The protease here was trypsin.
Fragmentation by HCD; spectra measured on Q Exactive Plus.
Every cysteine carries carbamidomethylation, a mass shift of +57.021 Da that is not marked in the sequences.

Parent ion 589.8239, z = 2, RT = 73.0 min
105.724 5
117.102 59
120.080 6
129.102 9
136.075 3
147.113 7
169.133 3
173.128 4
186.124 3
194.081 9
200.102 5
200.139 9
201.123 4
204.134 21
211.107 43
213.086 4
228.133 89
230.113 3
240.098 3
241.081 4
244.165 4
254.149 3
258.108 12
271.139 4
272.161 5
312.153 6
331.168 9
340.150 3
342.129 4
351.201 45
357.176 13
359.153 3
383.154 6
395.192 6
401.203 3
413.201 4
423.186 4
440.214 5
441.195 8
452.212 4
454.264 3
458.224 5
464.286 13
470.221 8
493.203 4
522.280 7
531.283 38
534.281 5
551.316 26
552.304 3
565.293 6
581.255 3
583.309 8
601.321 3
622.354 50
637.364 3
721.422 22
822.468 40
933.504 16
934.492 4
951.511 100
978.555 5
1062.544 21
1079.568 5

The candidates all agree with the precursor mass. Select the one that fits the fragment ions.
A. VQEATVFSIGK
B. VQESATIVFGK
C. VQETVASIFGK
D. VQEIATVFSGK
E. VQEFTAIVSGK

Result: C, VQETVASIFGK.

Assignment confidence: very high
Peak identities: 951.511 y9, 228.133 b2, 622.354 y6, 351.201 y3, 211.107 b2-NH3, 822.468 y8, 531.283 y10-H2O++, 551.316 y5, 721.422 y7, 1062.544 y10-NH3, 204.134 y2, 933.504 y9-H2O, 357.176 b3, 464.286 y4, 258.108 QE internal, 200.139 a2, 129.102 y1-H2O, 441.195 b4-NH3, 147.113 y1, 120.080 F immonium, 440.214 b4-H2O, 272.161 TVA internal, 458.224 b4, 1079.568 y10, 934.492 y9-NH3, 173.128 TV-CO internal, 201.123 TV internal, 401.203 ETVA internal, 359.153 QET internal, 254.149 TVA-H2O internal, 240.098 QE-H2O internal, 230.113 QE-CO internal, 340.150 b3-NH3, 186.124 y2-H2O